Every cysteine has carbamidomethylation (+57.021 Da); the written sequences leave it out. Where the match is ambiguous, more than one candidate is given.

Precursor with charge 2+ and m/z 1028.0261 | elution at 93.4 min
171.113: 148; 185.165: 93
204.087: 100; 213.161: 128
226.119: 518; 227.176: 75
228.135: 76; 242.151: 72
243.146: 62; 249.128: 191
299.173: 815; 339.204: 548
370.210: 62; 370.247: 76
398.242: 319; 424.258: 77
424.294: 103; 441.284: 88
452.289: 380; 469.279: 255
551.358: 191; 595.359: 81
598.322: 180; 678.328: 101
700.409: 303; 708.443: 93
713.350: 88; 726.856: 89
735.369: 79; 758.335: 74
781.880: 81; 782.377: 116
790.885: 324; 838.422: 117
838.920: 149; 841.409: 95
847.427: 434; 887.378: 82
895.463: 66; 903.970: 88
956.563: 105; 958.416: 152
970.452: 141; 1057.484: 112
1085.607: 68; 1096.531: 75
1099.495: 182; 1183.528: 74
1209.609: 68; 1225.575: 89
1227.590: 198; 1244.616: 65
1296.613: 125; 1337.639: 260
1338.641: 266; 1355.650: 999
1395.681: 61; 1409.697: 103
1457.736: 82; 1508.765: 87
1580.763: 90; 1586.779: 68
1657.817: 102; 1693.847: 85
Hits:
1) GLQVAEDQEEKQPQLIVM (confidence 99%)
Chemical formula: C88H147N23O31S; Calculated mass: 2054.0354 Da; Precursor mass error: +1.1 ppm; Explained intensity: 83%; Precursor neutral mass: 2054.038 Da
Annotated peaks: 249.128: y2, 700.409: y6, 956.563: y8, 1085.607: y9, 1457.736: y12, 1586.779: y13, 1657.817: y14, 171.113: b2, 299.173: b3, 398.242: b4, 469.279: b5, 598.322: b6, 713.350: b7, 841.409: b8, 970.452: b9, 1099.495: b10, 1227.590: b11, 1355.650: b12, 678.328: b12++, 726.856: b13++, 1580.763: b14, 790.885: b14++, 1693.847: b15, 847.427: b15++, 903.970: b16++, 1337.639: b12-H2O, 781.880: b14-H2O++, 782.377: b14-NH3++, 838.422: b15-H2O++, 838.920: b15-NH3++, 895.463: b16-NH3++, 370.247: a4, 441.284: a5, 185.165: internal-IV-CO, 213.161: internal-IV, 226.119: internal-QP, 227.176: internal-LI, 228.135: internal-QV, 242.151: internal-LQ, 339.204: internal-PQL, 452.289: internal-PQLI, 551.358: internal-PQLIV, 1338.641: b12-H2O isotope

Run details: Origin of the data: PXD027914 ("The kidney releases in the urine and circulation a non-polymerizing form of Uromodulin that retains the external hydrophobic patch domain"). Biological source: Homo sapiens. enzyme=chymotrypsin. The method of fragmentation was HCD.